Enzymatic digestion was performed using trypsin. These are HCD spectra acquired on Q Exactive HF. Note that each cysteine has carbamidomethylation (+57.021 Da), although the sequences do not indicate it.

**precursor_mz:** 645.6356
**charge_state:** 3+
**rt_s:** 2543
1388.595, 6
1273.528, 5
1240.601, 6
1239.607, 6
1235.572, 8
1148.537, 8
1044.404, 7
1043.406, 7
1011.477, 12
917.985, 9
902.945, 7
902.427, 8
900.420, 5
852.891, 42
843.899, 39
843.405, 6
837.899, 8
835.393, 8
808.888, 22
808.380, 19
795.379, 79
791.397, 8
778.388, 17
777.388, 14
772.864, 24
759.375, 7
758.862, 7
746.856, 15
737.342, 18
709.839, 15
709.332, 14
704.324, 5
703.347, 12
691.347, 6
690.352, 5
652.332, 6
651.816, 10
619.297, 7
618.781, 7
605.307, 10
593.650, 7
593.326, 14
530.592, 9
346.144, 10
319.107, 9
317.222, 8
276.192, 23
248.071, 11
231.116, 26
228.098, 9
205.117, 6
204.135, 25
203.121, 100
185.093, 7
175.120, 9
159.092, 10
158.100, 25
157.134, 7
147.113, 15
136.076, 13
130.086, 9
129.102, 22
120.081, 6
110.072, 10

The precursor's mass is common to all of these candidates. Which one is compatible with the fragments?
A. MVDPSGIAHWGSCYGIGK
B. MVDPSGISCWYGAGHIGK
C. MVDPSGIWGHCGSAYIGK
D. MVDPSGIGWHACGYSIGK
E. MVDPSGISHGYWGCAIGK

The answer is E.

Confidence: near certain, 99%
Annotated peaks:
110.07 H immonium
129.10 y1-18
130.09 y1-17
136.08 Y immonium
147.11 y1
159.09 W immonium
185.09 internal PS
203.12 a2
204.14 y2
231.12 b2
317.22 y3
346.14 b3
530.59 y15^3+
605.31 y6
703.35 y13^2+
746.86 y14^2+
791.40 y7
795.38 y15^2+
843.90 y16-18^2+
852.89 y16^2+
902.43 y17^2+
1011.48 y9
1148.54 y10
1235.57 y11